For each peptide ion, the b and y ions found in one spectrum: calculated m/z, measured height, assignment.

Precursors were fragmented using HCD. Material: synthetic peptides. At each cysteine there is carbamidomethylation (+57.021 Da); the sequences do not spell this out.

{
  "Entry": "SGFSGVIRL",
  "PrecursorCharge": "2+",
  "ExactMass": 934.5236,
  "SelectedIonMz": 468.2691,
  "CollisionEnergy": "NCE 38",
  "mz_array": [145.06, 288.20, 292.13, 379.16, 401.29, 500.36, 557.38, 644.41, 791.48, 848.50],
  "intensity_array": [12, 14, 11, 1, 18, 10, 56, 100, 9, 5],
  "ann": ["b2", "y2", "b3", "b4", "y3", "y4", "y5", "y6", "y7", "y8"]
}

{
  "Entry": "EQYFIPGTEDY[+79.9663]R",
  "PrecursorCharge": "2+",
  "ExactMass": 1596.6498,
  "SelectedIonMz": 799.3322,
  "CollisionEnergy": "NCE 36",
  "mz_array": [175.12, 258.11, 418.15, 421.17, 459.17, 533.18, 568.24, 763.27, 820.29, 917.34, 1030.42, 1177.49],
  "intensity_array": [19, 29, 39, 14, 4, 3, 3, 2, 9, 100, 4, 7],
  "ann": ["y1", "b2", "y2", "b3", "y7^2", "y3", "b4", "y5", "y6", "y7", "y8", "y9"]
}

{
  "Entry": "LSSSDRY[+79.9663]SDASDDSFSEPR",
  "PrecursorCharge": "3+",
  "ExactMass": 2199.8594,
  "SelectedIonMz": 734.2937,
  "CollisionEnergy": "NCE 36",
  "mz_array": [175.12, 201.12, 272.17, 488.25, 546.21, 635.31, 722.35, 837.37, 913.85, 952.40, 957.36, 1000.88, 1039.43, 1044.39, 1091.40, 1110.47, 1162.44],
  "intensity_array": [19, 26, 100, 56, 6, 38, 66, 40, 8, 30, 4, 31, 32, 30, 19, 21, 15],
  "ann": ["y1", "b2", "y2", "y4", "b9^2", "y5", "y6", "y7", "y15^2", "y8", "y16^2", "y17^2", "y9", "y18^2", "b9", "y10", "b10"]
}

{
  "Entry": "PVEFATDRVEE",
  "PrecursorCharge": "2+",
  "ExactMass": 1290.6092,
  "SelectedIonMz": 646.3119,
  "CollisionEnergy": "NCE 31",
  "mz_array": [148.06, 197.13, 326.17, 458.73, 473.24, 532.27, 544.28, 572.79, 647.30, 748.35, 819.38, 966.45, 1015.52, 1095.50, 1194.56],
  "intensity_array": [4, 61, 47, 4, 11, 8, 4, 9, 8, 29, 45, 68, 4, 100, 25],
  "ann": ["y1", "b2", "b3", "b8^2", "b4", "y4", "b5", "b10^2", "y5", "y6", "y7", "y8", "b9", "y9", "y10"]
}

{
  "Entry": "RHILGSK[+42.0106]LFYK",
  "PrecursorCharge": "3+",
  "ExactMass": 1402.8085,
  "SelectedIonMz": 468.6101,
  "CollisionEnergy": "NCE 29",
  "mz_array": [147.11, 147.59, 204.13, 260.67, 289.18, 294.17, 310.18, 332.70, 370.72, 407.25, 414.24, 417.75, 442.75, 457.24, 474.29, 499.29, 520.34, 547.83, 570.33, 577.36, 664.39, 740.43, 827.47, 834.49, 884.49, 947.58, 997.57, 1094.65],
  "intensity_array": [16, 8, 15, 10, 7, 82, 23, 2, 3, 100, 3, 16, 2, 26, 7, 5, 11, 2, 27, 10, 7, 13, 17, 10, 81, 6, 15, 2],
  "ann": ["y1", "b2^2", "b3^2", "b4^2", "b5^2", "b2", "y2", "b6^2", "y5^2", "b3", "y6^2", "b7^2", "y7^2", "y3", "b8^2", "y8^2", "b4", "b9^2", "y4", "b5", "b6", "y5", "y6", "b7", "y7", "b8", "y8", "b9"]
}

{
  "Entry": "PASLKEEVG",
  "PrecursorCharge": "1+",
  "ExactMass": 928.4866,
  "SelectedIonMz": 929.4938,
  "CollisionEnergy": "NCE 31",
  "mz_array": [169.10, 256.13, 369.21, 497.31, 561.29, 626.35, 755.39, 761.40, 854.46],
  "intensity_array": [15, 42, 49, 48, 41, 50, 100, 13, 96],
  "ann": ["b2", "b3", "b4", "b5", "y5", "b6", "b7", "y7", "b8"]
}

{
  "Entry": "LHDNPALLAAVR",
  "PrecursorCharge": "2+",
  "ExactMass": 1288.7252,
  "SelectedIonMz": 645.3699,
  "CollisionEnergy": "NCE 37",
  "mz_array": [175.12, 251.15, 274.19, 345.22, 366.18, 405.76, 416.26, 480.22, 529.35, 588.83, 642.43, 648.31, 713.47, 761.39, 810.52, 924.56, 1039.59, 1176.65],
  "intensity_array": [24, 93, 4, 7, 33, 2, 12, 10, 17, 18, 17, 3, 14, 4, 100, 69, 94, 2],
  "ann": ["y1", "b2", "y2", "y3", "b3", "y8^2", "y4", "b4", "y5", "y11^2", "y6", "b6", "y7", "b7", "y8", "y9", "y10", "y11"]
}

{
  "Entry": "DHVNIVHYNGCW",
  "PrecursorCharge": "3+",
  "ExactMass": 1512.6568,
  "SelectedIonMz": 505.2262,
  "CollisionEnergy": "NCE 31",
  "mz_array": [205.10, 253.09, 352.16, 365.13, 408.21, 466.20, 468.20, 489.74, 546.76, 575.28, 579.29, 655.29, 678.36, 815.42, 978.48, 1149.54],
  "intensity_array": [58, 100, 39, 4, 29, 21, 1, 10, 24, 45, 25, 5, 25, 14, 3, 3],
  "ann": ["y1", "b2", "b3", "y2", "b7^2", "b4", "y7^2", "b8^2", "b9^2", "b10^2", "b5", "b11^2", "b6", "b7", "b8", "b10"]
}

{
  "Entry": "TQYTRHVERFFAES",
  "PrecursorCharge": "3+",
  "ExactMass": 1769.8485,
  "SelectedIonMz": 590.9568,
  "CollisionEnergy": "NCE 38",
  "mz_array": [106.05, 230.11, 235.09, 393.18, 394.20, 561.27, 586.30, 639.32, 650.33, 659.84, 689.85, 733.37, 756.37, 768.89, 771.38, 787.38, 833.41, 835.41, 885.41, 984.48, 1015.50, 1121.54],
  "intensity_array": [38, 34, 4, 2, 2, 4, 12, 5, 9, 5, 20, 17, 7, 18, 100, 7, 10, 22, 11, 10, 3, 10],
  "ann": ["y1", "b2", "y2", "b3", "b6^2", "y9^2", "b9^2", "y10^2", "b5", "b10^2", "y11^2", "b11^2", "y6", "b12^2", "y12^2", "b6", "b13^2", "y13^2", "y7", "y8", "b8", "y9"]
}

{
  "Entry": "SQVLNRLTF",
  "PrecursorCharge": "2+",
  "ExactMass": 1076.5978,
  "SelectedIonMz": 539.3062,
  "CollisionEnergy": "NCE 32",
  "mz_array": [166.09, 216.10, 267.13, 315.17, 349.70, 536.32, 650.36, 698.39, 763.45, 811.48, 862.51, 912.53],
  "intensity_array": [13, 100, 10, 18, 4, 5, 35, 9, 77, 6, 91, 4],
  "ann": ["y1", "b2", "y2", "b3", "b6^2", "y4", "y5", "b6", "y6", "b7", "y7", "b8"]
}

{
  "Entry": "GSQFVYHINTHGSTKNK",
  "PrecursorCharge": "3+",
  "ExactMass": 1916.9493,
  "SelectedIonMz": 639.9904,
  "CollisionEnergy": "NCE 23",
  "mz_array": [145.06, 147.11, 261.16, 273.12, 386.21, 420.19, 493.75, 519.26, 550.30, 618.83, 642.81, 700.36, 749.89, 823.43, 829.41, 886.43, 887.46, 932.46],
  "intensity_array": [3, 3, 3, 14, 11, 17, 6, 20, 11, 37, 11, 100, 77, 97, 9, 6, 14, 3],
  "ann": ["b2", "y1", "y2", "b3", "y7^2", "b4", "y9^2", "b5", "y10^2", "y11^2", "b11^2", "y12^2", "y13^2", "y14^2", "b15^2", "b16^2", "y15^2", "b8"]
}

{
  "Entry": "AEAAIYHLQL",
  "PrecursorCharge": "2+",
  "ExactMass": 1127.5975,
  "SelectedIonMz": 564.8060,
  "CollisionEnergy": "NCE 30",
  "mz_array": [132.10, 201.09, 260.16, 272.12, 343.16, 373.24, 393.73, 456.25, 510.30, 529.29, 673.37, 786.45, 857.49, 869.45, 928.53, 1057.57],
  "intensity_array": [27, 100, 5, 49, 22, 5, 2, 3, 23, 2, 36, 23, 24, 6, 43, 2],
  "ann": ["y1", "b2", "y2", "b3", "b4", "y3", "y6^2", "b5", "y4", "y9^2", "y5", "y6", "y7", "b8", "y8", "y9"]
}

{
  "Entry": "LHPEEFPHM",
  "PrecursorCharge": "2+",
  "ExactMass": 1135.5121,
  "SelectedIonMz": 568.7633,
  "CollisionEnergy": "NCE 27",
  "mz_array": [251.15, 287.12, 384.17, 443.69, 494.24, 512.22, 531.24, 660.28, 753.36, 789.32, 886.38],
  "intensity_array": [72, 3, 19, 6, 2, 7, 2, 2, 2, 2, 100],
  "ann": ["b2", "y2", "y3", "y7^2", "b8^2", "y8^2", "y4", "y5", "b6", "y6", "y7"]
}